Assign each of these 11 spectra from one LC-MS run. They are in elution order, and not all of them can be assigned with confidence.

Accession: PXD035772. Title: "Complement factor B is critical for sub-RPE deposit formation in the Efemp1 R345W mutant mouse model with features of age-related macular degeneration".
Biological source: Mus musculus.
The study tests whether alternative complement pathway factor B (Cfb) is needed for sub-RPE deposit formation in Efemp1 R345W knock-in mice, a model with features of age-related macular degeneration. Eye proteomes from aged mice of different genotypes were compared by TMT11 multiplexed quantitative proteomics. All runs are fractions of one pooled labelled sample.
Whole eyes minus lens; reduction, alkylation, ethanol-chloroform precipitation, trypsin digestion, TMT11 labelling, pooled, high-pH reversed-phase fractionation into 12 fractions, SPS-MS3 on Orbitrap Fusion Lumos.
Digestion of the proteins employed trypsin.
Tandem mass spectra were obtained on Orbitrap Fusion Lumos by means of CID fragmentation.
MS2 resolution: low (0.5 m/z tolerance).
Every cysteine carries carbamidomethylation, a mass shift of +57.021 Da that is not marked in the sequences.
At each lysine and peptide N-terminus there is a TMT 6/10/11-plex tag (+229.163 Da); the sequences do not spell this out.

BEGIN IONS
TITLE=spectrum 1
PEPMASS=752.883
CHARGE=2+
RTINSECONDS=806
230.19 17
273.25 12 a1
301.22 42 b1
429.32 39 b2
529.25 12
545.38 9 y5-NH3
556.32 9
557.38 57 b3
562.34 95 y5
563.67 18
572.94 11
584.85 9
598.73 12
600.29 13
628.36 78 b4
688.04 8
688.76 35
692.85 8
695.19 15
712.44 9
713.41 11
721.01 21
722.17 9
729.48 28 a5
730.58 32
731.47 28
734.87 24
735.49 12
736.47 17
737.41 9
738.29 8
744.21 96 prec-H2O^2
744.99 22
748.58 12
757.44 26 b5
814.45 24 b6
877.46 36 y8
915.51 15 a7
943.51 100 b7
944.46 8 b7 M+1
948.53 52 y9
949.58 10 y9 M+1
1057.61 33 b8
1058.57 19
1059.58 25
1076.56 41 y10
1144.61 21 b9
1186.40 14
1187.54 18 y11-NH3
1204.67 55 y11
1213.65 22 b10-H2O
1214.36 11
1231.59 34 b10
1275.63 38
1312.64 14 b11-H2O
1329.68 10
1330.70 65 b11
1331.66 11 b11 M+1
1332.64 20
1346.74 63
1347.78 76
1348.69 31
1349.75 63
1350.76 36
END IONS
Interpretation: AQQAEGENSSVR [firm]
PTMs: only the fixed ones; Molecular formula: C57[13C]4H102N19[15N]O24; Share of listed intensity explained: 57%; Protein match: Centrosomal protein of 135 kDa (Cep135, Q6P5D4)

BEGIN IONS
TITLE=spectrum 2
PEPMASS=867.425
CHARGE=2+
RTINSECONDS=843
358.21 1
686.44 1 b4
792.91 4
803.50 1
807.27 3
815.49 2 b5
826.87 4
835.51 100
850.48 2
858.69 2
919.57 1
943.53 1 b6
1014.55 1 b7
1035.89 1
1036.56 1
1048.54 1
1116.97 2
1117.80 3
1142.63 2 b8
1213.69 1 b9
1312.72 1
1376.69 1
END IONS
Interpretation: QAQEEQAQAM(ox)QAR [good]
PTMs: oxidation on M10; Molecular formula: C66[13C]4H117N22[15N]O26S; Share of listed intensity explained: 6%; Protein match: Laminin subunit beta-3 (Lamb3, Q61087)

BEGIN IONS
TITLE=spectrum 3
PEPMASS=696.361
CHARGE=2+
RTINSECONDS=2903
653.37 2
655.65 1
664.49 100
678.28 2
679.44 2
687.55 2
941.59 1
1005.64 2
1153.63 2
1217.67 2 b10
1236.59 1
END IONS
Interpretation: M(ox)SNLASGVPDR [tentative]

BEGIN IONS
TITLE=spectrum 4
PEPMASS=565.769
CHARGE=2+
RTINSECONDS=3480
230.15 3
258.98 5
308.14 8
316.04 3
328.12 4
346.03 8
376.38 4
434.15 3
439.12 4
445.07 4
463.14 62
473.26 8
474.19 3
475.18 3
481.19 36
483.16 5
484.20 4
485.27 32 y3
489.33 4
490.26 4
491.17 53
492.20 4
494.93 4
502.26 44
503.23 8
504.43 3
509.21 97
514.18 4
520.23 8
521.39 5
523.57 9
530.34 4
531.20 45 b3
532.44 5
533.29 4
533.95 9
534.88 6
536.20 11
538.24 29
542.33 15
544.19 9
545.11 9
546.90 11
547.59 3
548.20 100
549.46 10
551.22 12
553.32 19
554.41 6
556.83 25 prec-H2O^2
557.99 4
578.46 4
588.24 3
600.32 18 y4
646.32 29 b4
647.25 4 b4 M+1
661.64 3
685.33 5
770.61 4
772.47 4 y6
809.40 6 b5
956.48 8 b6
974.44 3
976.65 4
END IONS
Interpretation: EGDDYFR [good]
PTMs: only the fixed ones; Molecular formula: C47[13C]4H72N11[15N]O17; Share of listed intensity explained: 19%; Protein match: Rhophilin-2 (Rhpn2, Q8BWR8)

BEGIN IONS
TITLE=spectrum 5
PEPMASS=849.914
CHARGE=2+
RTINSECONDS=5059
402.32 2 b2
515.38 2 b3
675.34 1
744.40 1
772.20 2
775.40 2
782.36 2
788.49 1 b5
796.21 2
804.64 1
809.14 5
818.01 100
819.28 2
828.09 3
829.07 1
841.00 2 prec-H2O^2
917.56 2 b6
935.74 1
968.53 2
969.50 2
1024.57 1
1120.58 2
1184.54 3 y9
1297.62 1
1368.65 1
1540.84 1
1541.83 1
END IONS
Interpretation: TAICIENSCM(ox)VR [good]
PTMs: oxidation on M10; Molecular formula: C65[13C]4H120N19[15N]O23S3; Share of listed intensity explained: 9%; Protein match: Periostin (Postn, Q62009)

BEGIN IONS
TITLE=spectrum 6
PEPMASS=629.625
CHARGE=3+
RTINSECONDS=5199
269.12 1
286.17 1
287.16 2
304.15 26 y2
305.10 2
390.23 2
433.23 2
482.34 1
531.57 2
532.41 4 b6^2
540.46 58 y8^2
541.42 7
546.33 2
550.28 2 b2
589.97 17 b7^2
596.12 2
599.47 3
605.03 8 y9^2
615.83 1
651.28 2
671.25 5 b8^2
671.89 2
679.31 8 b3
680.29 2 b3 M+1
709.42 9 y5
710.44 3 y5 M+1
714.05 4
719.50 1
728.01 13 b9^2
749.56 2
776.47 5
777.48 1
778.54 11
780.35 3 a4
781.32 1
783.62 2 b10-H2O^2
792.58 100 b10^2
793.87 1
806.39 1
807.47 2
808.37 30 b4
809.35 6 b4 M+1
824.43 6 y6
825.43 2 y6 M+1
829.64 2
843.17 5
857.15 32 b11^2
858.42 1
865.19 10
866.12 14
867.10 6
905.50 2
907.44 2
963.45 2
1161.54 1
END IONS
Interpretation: CCEEVRDYIEER [firm]
PTMs: only the fixed ones; Molecular formula: C74[13C]4H124N21[15N]O28S2; Share of listed intensity explained: 76%; Protein match: Guanine nucleotide-binding protein G(T) subunit gamma-T1 (Gngt1, Q61012)

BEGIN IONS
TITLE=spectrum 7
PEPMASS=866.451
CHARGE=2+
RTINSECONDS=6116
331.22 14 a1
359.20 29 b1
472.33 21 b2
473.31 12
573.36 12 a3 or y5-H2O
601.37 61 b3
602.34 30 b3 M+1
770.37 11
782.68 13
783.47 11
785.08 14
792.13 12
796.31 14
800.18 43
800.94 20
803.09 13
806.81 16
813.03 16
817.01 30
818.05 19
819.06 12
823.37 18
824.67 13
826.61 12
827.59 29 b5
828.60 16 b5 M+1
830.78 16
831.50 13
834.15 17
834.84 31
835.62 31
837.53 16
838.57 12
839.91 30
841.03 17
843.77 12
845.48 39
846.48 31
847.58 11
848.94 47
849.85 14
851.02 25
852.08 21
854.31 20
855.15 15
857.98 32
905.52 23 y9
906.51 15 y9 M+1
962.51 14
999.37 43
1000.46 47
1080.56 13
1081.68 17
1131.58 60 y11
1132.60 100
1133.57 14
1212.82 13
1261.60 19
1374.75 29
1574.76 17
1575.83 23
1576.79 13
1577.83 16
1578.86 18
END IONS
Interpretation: ELEPEAGVSESISR [good]
PTMs: only the fixed ones; Molecular formula: C70[13C]4H123N18[15N]O28; Share of listed intensity explained: 21%; Protein match: SAM and SH3 domain-containing protein 1 (Sash1, P59808)

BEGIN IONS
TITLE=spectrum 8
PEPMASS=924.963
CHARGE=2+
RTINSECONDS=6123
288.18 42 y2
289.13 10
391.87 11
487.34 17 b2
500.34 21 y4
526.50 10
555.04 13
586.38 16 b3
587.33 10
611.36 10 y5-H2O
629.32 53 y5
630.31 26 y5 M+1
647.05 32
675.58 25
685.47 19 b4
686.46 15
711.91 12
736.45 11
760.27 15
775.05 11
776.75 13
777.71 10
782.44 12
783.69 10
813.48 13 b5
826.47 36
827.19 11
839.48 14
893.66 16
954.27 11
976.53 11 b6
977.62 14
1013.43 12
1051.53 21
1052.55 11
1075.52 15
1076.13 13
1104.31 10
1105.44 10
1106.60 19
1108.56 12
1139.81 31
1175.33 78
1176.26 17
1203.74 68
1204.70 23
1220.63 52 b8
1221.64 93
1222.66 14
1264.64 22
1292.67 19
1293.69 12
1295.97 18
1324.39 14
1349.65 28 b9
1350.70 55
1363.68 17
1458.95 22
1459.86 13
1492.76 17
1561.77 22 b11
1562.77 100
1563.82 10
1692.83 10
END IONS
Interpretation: QEVVQYEDEPDLR [firm]
PTMs: only the fixed ones; Molecular formula: C77[13C]4H126N19[15N]O29; Share of listed intensity explained: 23%; Protein match: Periplakin (Ppl, Q9R269)

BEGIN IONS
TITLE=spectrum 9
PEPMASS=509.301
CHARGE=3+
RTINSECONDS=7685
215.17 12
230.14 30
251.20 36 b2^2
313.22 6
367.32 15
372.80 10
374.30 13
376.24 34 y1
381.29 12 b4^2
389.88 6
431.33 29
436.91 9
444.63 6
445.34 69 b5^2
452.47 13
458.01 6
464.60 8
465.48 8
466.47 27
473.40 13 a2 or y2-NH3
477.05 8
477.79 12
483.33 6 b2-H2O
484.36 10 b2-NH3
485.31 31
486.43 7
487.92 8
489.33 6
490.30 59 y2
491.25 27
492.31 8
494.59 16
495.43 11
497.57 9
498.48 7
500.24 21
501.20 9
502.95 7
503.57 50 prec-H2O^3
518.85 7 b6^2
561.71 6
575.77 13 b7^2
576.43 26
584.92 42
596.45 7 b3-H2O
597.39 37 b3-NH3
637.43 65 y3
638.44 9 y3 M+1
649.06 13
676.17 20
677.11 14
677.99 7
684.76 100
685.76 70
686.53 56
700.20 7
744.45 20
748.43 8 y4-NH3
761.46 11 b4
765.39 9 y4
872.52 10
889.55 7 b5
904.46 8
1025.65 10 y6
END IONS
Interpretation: RDLFQFNK [firm]
PTMs: only the fixed ones; Molecular formula: C65[13C]8H114N16[15N]2O17; Share of listed intensity explained: 38%; Protein match: LLGL scribble cell polarity complex component 2 (Llgl2, Q3TJ91)

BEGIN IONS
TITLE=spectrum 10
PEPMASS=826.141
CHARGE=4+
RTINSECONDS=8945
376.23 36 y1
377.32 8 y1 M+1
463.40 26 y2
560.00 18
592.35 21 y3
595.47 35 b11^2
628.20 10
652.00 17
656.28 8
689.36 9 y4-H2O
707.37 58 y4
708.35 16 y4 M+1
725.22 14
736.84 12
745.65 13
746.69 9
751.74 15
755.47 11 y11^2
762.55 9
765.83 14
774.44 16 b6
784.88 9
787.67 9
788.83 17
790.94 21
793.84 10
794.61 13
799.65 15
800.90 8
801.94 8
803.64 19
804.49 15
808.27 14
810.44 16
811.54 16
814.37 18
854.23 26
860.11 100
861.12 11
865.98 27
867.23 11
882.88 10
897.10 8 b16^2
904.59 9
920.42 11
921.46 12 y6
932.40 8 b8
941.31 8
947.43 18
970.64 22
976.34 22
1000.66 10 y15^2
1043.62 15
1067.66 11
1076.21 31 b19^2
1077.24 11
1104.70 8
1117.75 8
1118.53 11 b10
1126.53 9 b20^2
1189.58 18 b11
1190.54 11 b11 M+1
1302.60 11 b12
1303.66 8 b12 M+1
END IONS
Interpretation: GAESAESADAAIM(ox)NNDPNFTETIDESK [good]
PTMs: oxidation on M13; Molecular formula: C131[13C]8H219N33[15N]2O55S; Share of listed intensity explained: 36%; Protein match: Contactin-associated protein-like 2 (Cntnap2, Q9CPW0)

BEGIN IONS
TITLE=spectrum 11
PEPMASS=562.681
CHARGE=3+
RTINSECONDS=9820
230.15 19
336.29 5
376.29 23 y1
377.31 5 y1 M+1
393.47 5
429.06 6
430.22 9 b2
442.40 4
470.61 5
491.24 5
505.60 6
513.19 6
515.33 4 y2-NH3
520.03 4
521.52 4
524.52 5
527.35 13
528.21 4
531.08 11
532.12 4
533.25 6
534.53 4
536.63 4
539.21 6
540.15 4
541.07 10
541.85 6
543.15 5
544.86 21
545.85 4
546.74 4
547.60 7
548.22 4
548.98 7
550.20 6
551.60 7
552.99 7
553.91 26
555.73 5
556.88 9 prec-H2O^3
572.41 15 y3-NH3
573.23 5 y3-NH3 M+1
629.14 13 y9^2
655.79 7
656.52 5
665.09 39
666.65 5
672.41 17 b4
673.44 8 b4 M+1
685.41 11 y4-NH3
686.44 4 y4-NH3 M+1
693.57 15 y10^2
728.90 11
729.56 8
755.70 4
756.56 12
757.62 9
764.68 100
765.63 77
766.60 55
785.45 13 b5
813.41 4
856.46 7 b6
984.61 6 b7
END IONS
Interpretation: AEELLAQLGRK [firm]
PTMs: only the fixed ones; Molecular formula: C69[13C]8H134N18[15N]2O21; Share of listed intensity explained: 22%; Protein match: Myosin-14 (Myh14, Q6URW6)